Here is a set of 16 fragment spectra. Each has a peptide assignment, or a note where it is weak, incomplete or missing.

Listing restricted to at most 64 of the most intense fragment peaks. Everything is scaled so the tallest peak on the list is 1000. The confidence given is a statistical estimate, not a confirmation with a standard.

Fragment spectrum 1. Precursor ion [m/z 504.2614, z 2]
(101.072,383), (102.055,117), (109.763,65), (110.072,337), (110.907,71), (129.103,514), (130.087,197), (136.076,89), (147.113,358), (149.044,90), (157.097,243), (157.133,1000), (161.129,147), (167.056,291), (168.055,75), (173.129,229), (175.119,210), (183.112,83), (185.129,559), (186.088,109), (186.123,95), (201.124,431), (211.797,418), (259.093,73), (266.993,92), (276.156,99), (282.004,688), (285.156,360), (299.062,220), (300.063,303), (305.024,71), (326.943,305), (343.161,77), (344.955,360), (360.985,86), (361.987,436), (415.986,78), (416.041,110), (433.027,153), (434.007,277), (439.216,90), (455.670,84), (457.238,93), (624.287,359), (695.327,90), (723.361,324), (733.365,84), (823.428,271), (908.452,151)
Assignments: no ion series assigned
Putative peptide: no reliable match

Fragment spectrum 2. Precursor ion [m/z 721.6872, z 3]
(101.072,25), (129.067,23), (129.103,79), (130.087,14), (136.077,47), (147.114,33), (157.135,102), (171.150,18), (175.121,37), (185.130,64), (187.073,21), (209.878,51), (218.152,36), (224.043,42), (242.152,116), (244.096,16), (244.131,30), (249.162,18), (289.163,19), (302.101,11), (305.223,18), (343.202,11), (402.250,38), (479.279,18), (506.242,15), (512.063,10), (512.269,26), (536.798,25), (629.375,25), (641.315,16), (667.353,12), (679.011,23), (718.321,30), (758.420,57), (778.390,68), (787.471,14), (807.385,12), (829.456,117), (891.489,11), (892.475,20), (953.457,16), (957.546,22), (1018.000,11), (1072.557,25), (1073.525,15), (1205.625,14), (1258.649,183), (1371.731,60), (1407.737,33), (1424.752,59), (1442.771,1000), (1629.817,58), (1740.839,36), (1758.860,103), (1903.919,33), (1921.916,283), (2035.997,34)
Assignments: 101.072 a2, 129.067 b2, 129.103 y1-H2O, 130.087 y1-NH3, 136.077 immonium Y, 147.114 y1, 218.152 y2, 242.152 b3, 343.202 int DVK, 506.242 int YEGR, 641.315 y17^3, 679.011 y18^3, 778.390 y14-NH3^2, 787.471 y7, 1018.000 y18^2, 1629.817 y15, 1740.839 y16-H2O, 1758.860 y16, 1903.919 y17-H2O, 1921.916 y17
Putative peptide: GAIYEGRPN(+0.98)GMNDVKNEVAK (0.70); alternatively GAIYEGRPNGMN(+0.98)DVKNEVAK (0.15)
Localization is not certain.
Species: Bacillus subtilis

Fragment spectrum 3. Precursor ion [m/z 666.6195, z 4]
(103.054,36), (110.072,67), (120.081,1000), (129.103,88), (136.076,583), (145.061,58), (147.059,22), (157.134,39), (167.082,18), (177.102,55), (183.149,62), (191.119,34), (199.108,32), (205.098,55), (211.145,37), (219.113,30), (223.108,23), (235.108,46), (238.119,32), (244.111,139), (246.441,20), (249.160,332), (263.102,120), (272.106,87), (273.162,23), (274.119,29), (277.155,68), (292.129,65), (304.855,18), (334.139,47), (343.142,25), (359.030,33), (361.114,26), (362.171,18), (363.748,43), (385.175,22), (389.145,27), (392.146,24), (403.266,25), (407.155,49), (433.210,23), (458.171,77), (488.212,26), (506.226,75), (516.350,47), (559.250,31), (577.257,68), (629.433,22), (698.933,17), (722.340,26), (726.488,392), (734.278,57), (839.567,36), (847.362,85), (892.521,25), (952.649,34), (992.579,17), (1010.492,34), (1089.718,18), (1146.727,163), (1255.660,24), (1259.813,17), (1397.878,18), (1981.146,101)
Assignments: 110.072 immonium H, 120.081 immonium F, 136.076 immonium Y, 145.061 int SG, 177.102 int GF-CO, 183.149 int LP-CO, 199.108 int PT, 205.098 int GF, 211.145 int LP, 235.108 int FD-CO, 249.160 a2, 263.102 int FD, 274.119 int SGF-H2O, 277.155 b2, 292.129 int SGF, 363.748 y6^2, 403.266 y3, 407.155 int SGFD, 516.350 y4, 629.433 y5, 698.933 y12^2, 726.488 y6, 839.567 y7, 952.649 y8, 1089.718 y9, 1146.727 y10, 1259.813 y11, 1981.146 y18
Putative peptide: LYSGFDPTADSLHIGHLLPILTLR(+14.02) (0.85)
Intensity explained: 72%; Bond coverage: 12 of 23; Species: Bacillus subtilis; Residues the ladder does not order: L1-Y2, S3-D6, P7-L12, T22-R24

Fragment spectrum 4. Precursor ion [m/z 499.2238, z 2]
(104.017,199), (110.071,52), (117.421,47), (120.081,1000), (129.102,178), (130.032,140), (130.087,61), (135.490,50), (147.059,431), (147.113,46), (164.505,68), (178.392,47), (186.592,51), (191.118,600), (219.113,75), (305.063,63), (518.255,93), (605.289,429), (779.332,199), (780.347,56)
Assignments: no ion series assigned
Putative peptide: not identified

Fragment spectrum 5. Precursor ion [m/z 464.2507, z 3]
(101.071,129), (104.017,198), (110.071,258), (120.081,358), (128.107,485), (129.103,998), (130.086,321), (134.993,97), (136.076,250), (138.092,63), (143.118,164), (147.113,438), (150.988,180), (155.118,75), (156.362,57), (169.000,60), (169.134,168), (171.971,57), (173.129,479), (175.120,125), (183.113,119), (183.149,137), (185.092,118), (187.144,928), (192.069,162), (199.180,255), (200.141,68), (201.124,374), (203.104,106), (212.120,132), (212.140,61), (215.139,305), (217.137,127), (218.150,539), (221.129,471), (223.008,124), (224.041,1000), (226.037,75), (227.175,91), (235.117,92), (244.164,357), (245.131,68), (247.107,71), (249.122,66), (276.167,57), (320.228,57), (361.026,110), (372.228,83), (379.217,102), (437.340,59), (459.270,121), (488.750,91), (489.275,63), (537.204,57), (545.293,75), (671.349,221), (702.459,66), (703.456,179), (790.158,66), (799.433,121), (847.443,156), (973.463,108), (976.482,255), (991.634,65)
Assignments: 129.103 y1-H2O, 130.086 y1-NH3, 147.113 y1, 173.129 a2, 183.113 b2-H2O, 200.141 y2-H2O, 201.124 b2, 218.150 y2, 488.750 y8^2, 489.275 y4, 545.293 y9^2, 847.443 y7, 976.482 y8
Putative peptide: VTTLENMIRN(+0.98)AK (0.98)
Intensity explained: 31%; Bond coverage: 7 of 11; Species: Bacillus subtilis; Residues the ladder does not order: V1-T2, N6-I8, R9-N10

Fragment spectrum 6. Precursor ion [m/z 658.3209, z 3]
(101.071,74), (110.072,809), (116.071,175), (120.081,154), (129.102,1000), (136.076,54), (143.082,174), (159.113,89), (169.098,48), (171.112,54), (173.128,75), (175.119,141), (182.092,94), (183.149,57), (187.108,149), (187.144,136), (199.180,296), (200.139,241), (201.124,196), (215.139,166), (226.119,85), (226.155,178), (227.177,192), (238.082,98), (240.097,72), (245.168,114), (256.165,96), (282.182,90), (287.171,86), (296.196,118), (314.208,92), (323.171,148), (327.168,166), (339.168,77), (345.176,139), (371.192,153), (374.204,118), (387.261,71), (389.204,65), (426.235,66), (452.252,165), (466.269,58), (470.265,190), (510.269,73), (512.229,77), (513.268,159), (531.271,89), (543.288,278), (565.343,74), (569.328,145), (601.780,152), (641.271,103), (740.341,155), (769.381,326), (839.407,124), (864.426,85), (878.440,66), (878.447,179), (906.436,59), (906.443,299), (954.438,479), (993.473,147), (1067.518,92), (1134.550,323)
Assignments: 110.072 immonium H, 136.076 immonium Y, 175.119 y1, 187.144 a2, 215.139 b2, 510.269 b9^2, 512.229 y4, 543.288 b5, 641.271 y5, 740.341 y6, 769.381 b7, 839.407 y7, 878.447 a8, 906.443 b8, 954.438 y8, 1067.518 y9, 1134.550 b10
Putative peptide: LTGRDPEHIDVVEAYCR (0.90)
Species: Bacillus subtilis

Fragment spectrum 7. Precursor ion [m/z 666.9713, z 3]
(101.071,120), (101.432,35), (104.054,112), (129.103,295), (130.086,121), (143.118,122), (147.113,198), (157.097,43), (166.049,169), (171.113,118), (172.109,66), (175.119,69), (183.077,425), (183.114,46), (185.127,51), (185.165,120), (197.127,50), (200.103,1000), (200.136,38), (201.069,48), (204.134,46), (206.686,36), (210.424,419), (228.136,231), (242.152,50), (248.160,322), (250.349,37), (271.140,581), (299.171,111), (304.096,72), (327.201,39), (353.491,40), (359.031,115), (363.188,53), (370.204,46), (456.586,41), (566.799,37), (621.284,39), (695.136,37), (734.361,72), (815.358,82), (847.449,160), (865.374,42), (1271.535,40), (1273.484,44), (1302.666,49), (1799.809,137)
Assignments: 101.071 immonium Q, 104.054 immonium M, 129.103 y1-H2O, 130.086 y1-NH3, 143.118 int AV-CO, 147.113 y1, 157.097 int GV, 171.113 int AV, 172.109 a2, 183.077 b2-NH3, 200.103 b2, 228.136 int VQ, 242.152 int AVA, 248.160 y2, 271.140 b3, 299.171 int QAV, 327.201 int VAGV, 363.188 y3, 815.358 y16^2, 1271.535 y12, 1799.809 y18
Putative peptide: AQAVAGVMGGAESEVQEDTK + a sodium ion in place of a proton (+21.982 Da) (site open) (0.40)

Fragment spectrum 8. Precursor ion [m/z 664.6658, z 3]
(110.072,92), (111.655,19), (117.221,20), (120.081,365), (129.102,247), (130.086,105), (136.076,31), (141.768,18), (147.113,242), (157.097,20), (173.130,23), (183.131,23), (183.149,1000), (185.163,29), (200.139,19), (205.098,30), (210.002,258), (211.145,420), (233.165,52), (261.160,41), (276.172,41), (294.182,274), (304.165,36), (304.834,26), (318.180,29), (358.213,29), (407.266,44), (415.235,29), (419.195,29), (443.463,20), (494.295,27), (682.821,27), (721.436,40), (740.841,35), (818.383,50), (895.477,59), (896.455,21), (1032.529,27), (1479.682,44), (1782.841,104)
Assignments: 110.072 immonium H, 120.081 immonium F, 129.102 y1-H2O, 130.086 y1-NH3, 147.113 y1, 157.097 int GV, 183.149 a2, 205.098 int FG, 211.145 b2, 233.165 int LF-CO, 261.160 int LF, 276.172 y2-H2O, 294.182 y2, 304.165 int FGV, 318.180 int LFG, 358.213 b3, 407.266 y3, 415.235 b4, 494.295 y4, 682.821 y12^2, 740.841 b14-H2O^2, 895.477 y7, 1032.529 y8
Putative peptide: PLFGVNGSGMHC[+71.0371]NLSLFK (0.90)
Species: Bacillus subtilis

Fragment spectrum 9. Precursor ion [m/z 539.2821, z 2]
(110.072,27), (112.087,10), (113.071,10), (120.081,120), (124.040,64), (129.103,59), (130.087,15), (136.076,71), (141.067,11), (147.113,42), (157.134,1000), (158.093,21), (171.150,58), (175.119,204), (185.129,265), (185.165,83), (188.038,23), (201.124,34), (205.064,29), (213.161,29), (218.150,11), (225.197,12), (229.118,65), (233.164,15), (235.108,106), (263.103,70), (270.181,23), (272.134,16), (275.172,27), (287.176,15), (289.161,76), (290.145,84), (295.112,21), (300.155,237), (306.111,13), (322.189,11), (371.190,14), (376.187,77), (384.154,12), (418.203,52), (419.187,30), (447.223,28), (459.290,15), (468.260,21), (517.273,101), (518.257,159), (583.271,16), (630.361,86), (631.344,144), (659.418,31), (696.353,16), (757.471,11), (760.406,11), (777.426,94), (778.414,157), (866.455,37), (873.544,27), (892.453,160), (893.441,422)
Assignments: 112.087 immonium R-NH3, 120.081 immonium F, 157.134 a2, 158.093 y1-NH3, 175.119 y1, 185.129 b2, 185.165 int LV-CO, 201.124 int ID-CO, 213.161 int LV, 229.118 int ID, 235.108 int DF-CO, 263.103 int DF, 272.134 y2-H2O, 290.145 y2, 300.155 b3, 376.187 int IDF, 419.187 y3, 447.223 b4, 518.257 y4, 631.344 y5, 760.406 y6-H2O, 778.414 y6, 893.441 y7
Putative peptide: AIDFLVEN(+0.98)R (0.90)
Intensity explained: 72%; Bond coverage: 7 of 8; Species: Bacillus subtilis; Residues the ladder does not order: A1-I2

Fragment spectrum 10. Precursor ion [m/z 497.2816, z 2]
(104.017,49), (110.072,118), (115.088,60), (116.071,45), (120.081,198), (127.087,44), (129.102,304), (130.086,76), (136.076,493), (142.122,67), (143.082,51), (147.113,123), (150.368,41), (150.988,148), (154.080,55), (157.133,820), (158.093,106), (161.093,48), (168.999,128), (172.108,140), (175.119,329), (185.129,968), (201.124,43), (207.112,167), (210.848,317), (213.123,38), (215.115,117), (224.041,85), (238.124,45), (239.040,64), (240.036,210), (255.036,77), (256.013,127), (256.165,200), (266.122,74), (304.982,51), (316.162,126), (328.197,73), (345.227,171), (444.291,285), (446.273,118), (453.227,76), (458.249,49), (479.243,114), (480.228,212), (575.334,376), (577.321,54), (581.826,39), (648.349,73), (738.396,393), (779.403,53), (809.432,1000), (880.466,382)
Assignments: 115.088 int AA-CO, 136.076 immonium Y, 143.082 int AA, 157.133 a2, 172.108 y1-NH3, 185.129 b2, 256.165 b3, 328.197 y3-NH3, 345.227 y3, 444.291 y4, 575.334 y5, 738.396 y6, 809.432 y7, 880.466 y8
Putative peptide: LAAYMVGVR(+14.02) (0.25)

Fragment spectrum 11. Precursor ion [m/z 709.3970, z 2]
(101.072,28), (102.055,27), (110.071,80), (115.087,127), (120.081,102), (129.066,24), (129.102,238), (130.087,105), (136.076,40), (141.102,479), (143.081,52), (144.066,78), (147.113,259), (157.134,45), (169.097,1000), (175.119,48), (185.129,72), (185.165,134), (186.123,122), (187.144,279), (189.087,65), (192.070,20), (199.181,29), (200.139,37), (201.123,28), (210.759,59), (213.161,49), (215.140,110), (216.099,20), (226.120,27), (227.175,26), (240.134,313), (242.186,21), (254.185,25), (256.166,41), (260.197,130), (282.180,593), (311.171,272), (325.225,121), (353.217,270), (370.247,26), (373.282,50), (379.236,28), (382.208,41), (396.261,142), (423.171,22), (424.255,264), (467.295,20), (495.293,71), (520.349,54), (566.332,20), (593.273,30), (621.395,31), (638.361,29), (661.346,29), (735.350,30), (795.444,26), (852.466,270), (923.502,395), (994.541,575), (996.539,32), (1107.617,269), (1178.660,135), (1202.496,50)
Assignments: 101.072 int AG-CO, 115.087 a2, 120.081 immonium F, 129.066 int AG, 129.102 y1-H2O, 130.087 y1-NH3, 141.102 int AP-CO, 143.081 b2, 147.113 y1, 157.134 int AL-CO, 169.097 int AP, 185.129 int AL, 199.181 int II-CO, 227.175 int II, 240.134 b3, 242.186 y2-H2O, 256.166 int ALA, 260.197 y2, 282.180 int PAL, 311.171 b4, 353.217 int APAL, 373.282 y3, 396.261 a5, 423.171 int C[+71.0371]TF, 424.255 b5, 467.295 a6, 495.293 b6, 520.349 y4, 566.332 b7, 621.395 y5, 638.361 y12^2, 795.444 y6, 852.466 y7, 923.502 y8, 994.541 y9, 1107.617 y10, 1178.660 y11
Putative peptide: AAPALAAGC[+71.0371]TFIIK (0.90)
Species: Bacillus subtilis

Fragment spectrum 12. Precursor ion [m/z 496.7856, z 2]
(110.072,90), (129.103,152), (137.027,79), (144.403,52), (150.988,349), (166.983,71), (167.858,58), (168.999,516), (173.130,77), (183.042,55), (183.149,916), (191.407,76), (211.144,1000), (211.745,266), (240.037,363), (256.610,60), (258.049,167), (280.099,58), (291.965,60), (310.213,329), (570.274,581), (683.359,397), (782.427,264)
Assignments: 110.072 immonium H, 183.149 a2, 211.144 b2, 310.213 b3, 570.274 y6, 683.359 y7, 782.427 y8
Putative peptide: PLVLGGSHGR (0.80)

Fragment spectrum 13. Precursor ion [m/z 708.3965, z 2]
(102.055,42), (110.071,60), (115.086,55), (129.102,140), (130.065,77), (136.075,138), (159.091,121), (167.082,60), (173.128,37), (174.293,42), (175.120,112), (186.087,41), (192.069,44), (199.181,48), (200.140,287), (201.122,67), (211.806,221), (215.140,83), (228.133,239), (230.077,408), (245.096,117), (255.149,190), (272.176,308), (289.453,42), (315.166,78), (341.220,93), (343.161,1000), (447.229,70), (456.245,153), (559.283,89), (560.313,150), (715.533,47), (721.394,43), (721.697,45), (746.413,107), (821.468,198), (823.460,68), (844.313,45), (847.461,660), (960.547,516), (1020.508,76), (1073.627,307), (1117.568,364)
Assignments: 173.128 int LS-CO, 201.122 int LS, 215.140 int IT, 230.077 b2, 315.166 a3, 343.161 b3, 447.229 y4, 456.245 b4, 560.313 y5, 746.413 y7, 847.461 y8, 960.547 y9, 1073.627 y10
Putative peptide: NDLLITSVLSGNR(+14.02) (0.45)

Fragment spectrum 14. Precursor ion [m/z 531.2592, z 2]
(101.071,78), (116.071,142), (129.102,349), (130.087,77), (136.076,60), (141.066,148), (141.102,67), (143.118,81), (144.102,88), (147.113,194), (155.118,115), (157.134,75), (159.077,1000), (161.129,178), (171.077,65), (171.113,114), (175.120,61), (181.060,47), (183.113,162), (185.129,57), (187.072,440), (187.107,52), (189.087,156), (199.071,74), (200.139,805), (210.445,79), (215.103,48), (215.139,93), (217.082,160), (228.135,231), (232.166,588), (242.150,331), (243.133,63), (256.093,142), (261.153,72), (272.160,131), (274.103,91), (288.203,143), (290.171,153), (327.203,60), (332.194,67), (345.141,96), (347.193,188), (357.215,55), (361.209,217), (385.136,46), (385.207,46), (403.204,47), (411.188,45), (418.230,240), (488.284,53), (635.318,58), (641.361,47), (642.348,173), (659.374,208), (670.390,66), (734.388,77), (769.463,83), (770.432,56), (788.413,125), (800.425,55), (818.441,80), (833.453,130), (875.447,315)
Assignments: no ion series assigned
Putative peptide: unknown

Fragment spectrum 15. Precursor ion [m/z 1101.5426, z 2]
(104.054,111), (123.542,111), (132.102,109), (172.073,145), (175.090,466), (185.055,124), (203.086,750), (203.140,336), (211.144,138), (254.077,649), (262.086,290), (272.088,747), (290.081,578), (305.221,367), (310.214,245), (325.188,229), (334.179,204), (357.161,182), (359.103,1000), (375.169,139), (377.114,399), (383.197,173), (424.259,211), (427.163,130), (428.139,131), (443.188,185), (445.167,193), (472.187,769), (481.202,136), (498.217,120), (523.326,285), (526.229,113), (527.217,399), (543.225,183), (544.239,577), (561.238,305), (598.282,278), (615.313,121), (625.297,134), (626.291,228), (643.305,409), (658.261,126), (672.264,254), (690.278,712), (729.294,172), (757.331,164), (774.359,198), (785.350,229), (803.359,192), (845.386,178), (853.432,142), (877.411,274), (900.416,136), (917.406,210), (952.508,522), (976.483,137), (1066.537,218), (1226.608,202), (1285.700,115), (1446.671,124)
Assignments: 104.054 immonium M, 132.102 y1, 203.140 y2, 262.086 a2, 290.081 b2, 310.214 int PLV, 325.188 int INP, 334.179 y3, 357.161 int C[+71.0371]SI-H2O, 359.103 b3-H2O, 375.169 int C[+71.0371]SI, 377.114 b3, 424.259 int NPLV, 472.187 b4-H2O, 543.225 b5-H2O, 561.238 b5, 672.264 b6-H2O, 690.278 b6, 785.350 b7-H2O, 803.359 b7, 877.411 y9, 917.406 b8, 976.483 y10, 1226.608 b11, 1285.700 y13
Putative peptide: DC[+71.0371]SIAEINPLVVTGDGNVMAL (0.90)
Species: Bacillus subtilis

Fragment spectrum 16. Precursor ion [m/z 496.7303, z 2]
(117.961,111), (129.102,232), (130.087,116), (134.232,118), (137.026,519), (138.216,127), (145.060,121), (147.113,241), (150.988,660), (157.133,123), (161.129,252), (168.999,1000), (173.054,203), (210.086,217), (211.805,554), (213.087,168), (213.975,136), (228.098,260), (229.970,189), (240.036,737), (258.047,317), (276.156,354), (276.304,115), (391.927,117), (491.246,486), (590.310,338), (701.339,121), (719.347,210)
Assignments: no ion series assigned
Putative peptide: unassigned

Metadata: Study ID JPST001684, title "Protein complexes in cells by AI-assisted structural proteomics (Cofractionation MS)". Species sampled: Bacillus subtilis subsp. subtilis str. 168. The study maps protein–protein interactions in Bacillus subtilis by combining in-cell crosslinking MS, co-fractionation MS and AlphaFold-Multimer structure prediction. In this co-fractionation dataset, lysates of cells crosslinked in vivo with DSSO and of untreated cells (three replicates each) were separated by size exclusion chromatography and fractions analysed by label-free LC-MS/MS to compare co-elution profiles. The digesting enzyme was trypsin. Instrument | Q Exactive.